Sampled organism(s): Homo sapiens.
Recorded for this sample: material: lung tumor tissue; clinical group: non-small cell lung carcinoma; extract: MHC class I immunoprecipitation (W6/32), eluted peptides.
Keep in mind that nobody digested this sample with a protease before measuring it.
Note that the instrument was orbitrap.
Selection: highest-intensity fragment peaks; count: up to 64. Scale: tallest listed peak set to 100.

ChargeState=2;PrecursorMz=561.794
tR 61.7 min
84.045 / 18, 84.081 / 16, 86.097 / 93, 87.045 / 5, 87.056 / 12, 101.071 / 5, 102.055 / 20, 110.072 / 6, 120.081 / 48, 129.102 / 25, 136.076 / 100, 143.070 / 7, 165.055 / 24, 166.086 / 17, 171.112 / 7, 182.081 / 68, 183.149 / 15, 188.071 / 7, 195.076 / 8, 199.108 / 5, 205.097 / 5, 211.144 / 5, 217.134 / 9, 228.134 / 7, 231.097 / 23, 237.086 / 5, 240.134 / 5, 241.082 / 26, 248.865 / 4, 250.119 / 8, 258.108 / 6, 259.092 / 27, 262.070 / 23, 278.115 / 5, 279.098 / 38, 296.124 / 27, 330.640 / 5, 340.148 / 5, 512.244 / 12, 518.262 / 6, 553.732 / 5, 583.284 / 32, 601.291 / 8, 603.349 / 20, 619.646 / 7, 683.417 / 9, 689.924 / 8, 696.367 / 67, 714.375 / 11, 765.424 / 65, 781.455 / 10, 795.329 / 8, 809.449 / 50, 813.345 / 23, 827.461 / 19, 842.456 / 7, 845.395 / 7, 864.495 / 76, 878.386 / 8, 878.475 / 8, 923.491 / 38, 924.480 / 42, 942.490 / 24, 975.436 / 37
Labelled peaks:
84.05	immonium E-H2O
86.10	immonium L/I
87.06	immonium N
102.06	a1
136.08	immonium Y
182.08	y1
228.13	int. IN
231.10	a2
241.08	b2-H2O
259.09	b2
278.12	y2-H2O
279.10	y2-NH3
296.12	y2
340.15	b3-H2O
583.28	b5-H2O
601.29	b5
696.37	b6-H2O
714.38	b6
765.42	y6
809.45	b7-H2O
827.46	b7
864.50	y7
923.49	b8-H2O
924.48	b8-NH3
Candidates:
1. EEVSRIINY [very high]
Monoisotopic mass: 1121.5717 Da | Backbone bonds with an ion: 6 of 8 | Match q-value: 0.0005 | Protein match: WASH complex subunit 5 (WASHC5, Q12768) | Position in protein: 772-780 | Taxon: Homo sapiens | Observed mass: 1121.573 Da | Order not shown by the fragments: S4-R5